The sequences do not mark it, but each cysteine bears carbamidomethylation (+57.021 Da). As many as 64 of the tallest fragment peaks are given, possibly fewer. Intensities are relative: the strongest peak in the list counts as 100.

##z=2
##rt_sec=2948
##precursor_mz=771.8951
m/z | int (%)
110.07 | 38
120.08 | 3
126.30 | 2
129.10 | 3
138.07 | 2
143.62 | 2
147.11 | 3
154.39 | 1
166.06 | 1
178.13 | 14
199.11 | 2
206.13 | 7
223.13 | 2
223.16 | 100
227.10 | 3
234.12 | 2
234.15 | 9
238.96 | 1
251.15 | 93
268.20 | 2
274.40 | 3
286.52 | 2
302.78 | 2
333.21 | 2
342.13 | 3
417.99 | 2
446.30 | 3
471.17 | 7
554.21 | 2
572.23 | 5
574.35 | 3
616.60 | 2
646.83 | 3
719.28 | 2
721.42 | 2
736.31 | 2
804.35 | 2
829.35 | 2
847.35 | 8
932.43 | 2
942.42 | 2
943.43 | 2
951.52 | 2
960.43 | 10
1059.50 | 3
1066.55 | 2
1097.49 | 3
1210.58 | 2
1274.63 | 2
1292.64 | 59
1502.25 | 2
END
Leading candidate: HLPEDETFQLVSK
Estimated probability: 0.99
Modified residues: none; Elemental formula: C69H107N17O23; Calculated monoisotopic mass: 1541.7726 Da; Matched intensity: 80%; Precursor neutral mass: 1541.776 Da; Stretches of unproven order: H1-L2, P3-E4, E6-T7
What each peak is: 147.11 y1 | 234.15 y2 | 333.21 y3 | 446.30 y4 | 574.35 y5 | 721.42 y6 | 951.52 y8 | 1066.55 y9 | 1292.64 y11 | 646.83 y11²⁺ | 251.15 b2 | 1097.49 b9 | 1210.58 b10 | 129.10 y1-H2O | 1274.63 y11-H2O | 804.35 b7-H2O | 223.16 a2 | 199.11 int PE-CO | 227.10 int PE | 342.13 int PED | 471.17 int PEDE | 110.07 imm. H | 120.08 imm. F

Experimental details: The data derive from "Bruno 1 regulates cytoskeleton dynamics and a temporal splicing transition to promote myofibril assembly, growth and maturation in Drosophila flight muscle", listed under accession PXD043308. Material from Drosophila melanogaster was analysed. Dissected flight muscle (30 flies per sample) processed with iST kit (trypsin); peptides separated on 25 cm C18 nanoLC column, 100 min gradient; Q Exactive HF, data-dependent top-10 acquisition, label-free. Sample details: material: flight muscle. Peptides were generated by digestion with trypsin. Spectra were acquired by HCD fragmentation; the instrument was Q Exactive HF.